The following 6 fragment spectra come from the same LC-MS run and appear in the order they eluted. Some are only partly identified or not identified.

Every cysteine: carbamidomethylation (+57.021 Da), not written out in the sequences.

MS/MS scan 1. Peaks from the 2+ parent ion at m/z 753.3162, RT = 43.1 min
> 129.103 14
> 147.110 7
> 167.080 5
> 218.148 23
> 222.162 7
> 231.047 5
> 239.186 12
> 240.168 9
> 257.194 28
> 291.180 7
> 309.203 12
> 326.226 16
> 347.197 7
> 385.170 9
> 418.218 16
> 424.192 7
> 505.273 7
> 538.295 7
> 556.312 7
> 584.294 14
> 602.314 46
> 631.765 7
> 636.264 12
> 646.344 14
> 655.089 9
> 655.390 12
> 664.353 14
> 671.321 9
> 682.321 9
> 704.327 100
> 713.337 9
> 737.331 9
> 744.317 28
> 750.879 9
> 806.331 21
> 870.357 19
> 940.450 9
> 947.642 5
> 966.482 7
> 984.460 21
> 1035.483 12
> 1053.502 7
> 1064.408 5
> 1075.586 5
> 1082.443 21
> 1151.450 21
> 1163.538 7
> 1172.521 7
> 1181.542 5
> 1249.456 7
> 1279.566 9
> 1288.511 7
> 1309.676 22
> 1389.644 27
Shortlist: {"KKS(ph)PDTS(ph)PSAEAK": "95%"}
Interpreted peaks: y1-H2O (129.10); y1 (147.11); y2 (218.15); b2-H2O (239.19); b2-NH3 (240.17); b2 (257.19); y3 (347.20); internal PSAE (385.17); b3 (424.19); b5-H3PO4 (538.30); y6-H2O (584.29); y6 (602.31); b5 (636.26); p-H3PO4^2 (704.33); b6 (737.33); p-H2O^2 (744.32); b7-H3PO4 (806.33); y8 (870.36); y10-H3PO4 (984.46); y10 (1082.44); y11-H3PO4 (1151.45); y11 (1249.46); y12-H3PO4 (1279.57); b11 (1288.51)

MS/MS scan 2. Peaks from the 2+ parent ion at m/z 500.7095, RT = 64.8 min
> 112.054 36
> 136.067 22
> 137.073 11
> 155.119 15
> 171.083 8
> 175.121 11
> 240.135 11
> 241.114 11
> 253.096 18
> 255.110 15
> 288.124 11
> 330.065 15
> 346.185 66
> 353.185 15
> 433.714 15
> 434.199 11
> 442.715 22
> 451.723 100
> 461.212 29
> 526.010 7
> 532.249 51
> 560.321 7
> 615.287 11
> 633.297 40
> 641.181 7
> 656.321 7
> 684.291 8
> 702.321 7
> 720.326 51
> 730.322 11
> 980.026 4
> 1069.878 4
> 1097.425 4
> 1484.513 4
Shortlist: {"S(ph)LSTADGNR": "99%"}
Interpreted peaks: y1 (175.12); a2 (253.10); y3 (346.19); p-H3PO4^2 (451.72); y4 (461.21); y5 (532.25); y6-H2O (615.29); y6 (633.30); y7-H2O (702.32); y7 (720.33)

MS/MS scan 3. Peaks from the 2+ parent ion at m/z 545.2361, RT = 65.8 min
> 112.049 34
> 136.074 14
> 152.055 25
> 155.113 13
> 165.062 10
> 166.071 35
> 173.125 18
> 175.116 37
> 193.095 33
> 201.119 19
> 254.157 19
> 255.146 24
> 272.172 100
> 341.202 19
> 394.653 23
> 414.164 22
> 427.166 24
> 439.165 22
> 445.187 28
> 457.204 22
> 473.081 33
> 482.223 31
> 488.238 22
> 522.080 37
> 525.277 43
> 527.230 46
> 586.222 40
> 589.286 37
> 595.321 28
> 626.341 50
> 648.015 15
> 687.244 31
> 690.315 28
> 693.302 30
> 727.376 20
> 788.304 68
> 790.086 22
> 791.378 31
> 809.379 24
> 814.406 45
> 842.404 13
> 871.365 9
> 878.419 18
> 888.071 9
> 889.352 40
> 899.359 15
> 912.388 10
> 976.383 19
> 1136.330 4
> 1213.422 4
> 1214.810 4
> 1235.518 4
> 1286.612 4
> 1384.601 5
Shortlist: {"LSTTTM(ox)S(ph)PR": "98%"}
Interpreted peaks: y1 (175.12); y2-NH3 (255.15); y2 (272.17); y6^2 (394.65); y3 (439.17); y4-H3PO4 (488.24); y5-H3PO4 (589.29); y5 (687.24); y6-H3PO4 (690.32); y6 (788.30); y7-H3PO4 (791.38); y8-H3PO4 (878.42); y7 (889.35); y8-CH4SO (912.39); y8 (976.38)

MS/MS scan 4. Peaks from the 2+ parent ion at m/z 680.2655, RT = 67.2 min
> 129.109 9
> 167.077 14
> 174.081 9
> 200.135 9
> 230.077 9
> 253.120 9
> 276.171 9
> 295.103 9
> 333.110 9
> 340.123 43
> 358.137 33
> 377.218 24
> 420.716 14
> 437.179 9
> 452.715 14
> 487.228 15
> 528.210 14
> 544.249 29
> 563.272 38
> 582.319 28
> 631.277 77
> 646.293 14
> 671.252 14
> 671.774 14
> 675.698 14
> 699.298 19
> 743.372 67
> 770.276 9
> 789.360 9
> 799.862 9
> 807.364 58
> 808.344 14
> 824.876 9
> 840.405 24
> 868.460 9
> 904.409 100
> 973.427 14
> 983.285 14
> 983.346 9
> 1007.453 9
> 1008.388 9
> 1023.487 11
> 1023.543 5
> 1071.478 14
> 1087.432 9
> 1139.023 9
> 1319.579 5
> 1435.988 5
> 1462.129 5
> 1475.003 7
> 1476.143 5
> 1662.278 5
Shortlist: {"SSNS(ph)PPM(ox)ADTTR": "99%"}
Interpreted peaks: y2 (276.17); b4-H3PO4 (358.14); y3 (377.22); y8-CH4SO^2 (420.72); y8^2 (452.72); y9-H3PO4^2 (487.23); internal PPM(ox)AD (528.21); y10-H3PO4^2 (544.25); y5 (563.27); p-H3PO4^2 (631.28); p-H2O^2 (671.25); y7-CH4SO (743.37); y7-H2O (789.36); y7 (807.36); y8 (904.41); y9-H3PO4 (973.43); b11-H3PO4 (1087.43)

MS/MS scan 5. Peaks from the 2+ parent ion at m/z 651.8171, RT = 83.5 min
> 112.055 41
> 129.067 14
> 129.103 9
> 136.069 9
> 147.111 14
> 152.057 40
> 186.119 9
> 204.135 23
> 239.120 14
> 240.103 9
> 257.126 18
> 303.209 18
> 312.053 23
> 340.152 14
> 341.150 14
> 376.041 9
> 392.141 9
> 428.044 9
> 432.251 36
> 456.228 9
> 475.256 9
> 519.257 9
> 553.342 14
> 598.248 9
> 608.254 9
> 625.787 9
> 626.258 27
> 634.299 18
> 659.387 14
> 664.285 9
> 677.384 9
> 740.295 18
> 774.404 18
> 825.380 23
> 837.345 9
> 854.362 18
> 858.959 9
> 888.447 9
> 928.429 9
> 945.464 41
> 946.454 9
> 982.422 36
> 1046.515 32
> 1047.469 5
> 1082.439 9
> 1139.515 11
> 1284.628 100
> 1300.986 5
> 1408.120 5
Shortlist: {"QQTGNDNIEVGK": "99%"}
Interpreted peaks: y1-H2O (129.10); y1 (147.11); y2 (204.14); b2-H2O (239.12); b2-NH3 (240.10); b2 (257.13); y3 (303.21); b3-NH3 (341.15); y4 (432.25); b6-H2O (626.26); y6 (659.39); b7-H2O (740.30); y7 (774.40); b8-NH3 (854.36); y8 (888.45); y9-NH3 (928.43); y9 (945.46); b9-H2O (982.42); y10 (1046.52); b11-NH3 (1139.52)

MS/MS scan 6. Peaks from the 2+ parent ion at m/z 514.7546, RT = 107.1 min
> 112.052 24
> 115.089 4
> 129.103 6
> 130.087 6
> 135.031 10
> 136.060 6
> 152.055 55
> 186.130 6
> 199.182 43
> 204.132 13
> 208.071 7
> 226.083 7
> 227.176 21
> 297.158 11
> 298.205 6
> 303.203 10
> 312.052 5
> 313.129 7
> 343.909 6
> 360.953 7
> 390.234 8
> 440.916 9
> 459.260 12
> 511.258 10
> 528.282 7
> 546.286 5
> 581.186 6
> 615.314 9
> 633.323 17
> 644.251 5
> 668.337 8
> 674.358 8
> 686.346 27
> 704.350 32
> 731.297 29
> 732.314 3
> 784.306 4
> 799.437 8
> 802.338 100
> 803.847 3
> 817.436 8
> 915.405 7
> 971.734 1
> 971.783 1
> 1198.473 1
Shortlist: {"LLASSS(ph)SVGK": "65%", "LLASS(ph)SSVGK": "20%", "LLAS(ph)SSSVGK": "5%"}
Interpreted peaks (top candidate): y1-H2O (129.10); y1-NH3 (130.09); a2 (199.18); y2 (204.13); b2 (227.18); y3 (303.20); y4 (390.23); y5-H3PO4 (459.26); y6-H3PO4 (546.29); y7-H3PO4 (633.32); y8-H3PO4 (704.35); y7 (731.30); y8 (802.34); y9-H3PO4 (817.44); y9 (915.41)

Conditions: Sample source (organism): Arabidopsis thaliana. Protein cleavage by trypsin. Measurements were performed with TripleTOF 5600 as the instrument.